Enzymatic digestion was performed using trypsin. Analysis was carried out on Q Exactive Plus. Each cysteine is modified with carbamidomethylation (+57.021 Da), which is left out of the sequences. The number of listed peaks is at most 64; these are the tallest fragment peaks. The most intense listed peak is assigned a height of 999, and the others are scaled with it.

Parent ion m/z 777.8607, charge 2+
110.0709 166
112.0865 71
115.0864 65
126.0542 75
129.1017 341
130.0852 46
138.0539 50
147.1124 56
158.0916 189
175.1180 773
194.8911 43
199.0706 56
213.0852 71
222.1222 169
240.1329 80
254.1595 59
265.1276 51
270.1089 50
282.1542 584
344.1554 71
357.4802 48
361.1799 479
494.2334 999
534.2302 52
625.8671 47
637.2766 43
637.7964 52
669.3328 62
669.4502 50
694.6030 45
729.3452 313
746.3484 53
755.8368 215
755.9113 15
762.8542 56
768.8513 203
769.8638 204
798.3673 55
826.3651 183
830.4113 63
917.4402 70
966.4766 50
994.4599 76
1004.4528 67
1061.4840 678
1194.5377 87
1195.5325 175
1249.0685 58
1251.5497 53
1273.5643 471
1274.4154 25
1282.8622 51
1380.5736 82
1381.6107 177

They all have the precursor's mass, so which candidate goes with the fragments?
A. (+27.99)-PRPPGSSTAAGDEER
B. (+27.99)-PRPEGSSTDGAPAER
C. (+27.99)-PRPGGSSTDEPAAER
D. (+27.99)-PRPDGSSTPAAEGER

D: (+27.99)-PRPDGSSTPAAEGER.

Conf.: 85%
Ions assigned: b4 at 494.2334 | y1 at 175.1180 | y11 at 1061.4840 | b2 at 282.1542 | y3 at 361.1799 | y13 at 1273.5643 | y7 at 729.3452 | p-H2O++ at 768.8513 | y1-NH3 at 158.0916 | b8 at 826.3651 | b12 at 1194.5377 | b14 at 1380.5736 | int PAA at 240.1329 | b10 at 994.4599 | b1 at 126.0542 | int PD at 213.0852 | R-NH3 immonium at 112.0865 | y3-NH3 at 344.1554 | y9 at 917.4402 | y10 at 1004.4528 | y8 at 830.4113 | a2 at 254.1595 | a8 at 798.3673 | b13 at 1251.5497 | b5-NH3 at 534.2302 | b2-NH3 at 265.1276 | int PDG at 270.1089 | y13++ at 637.2766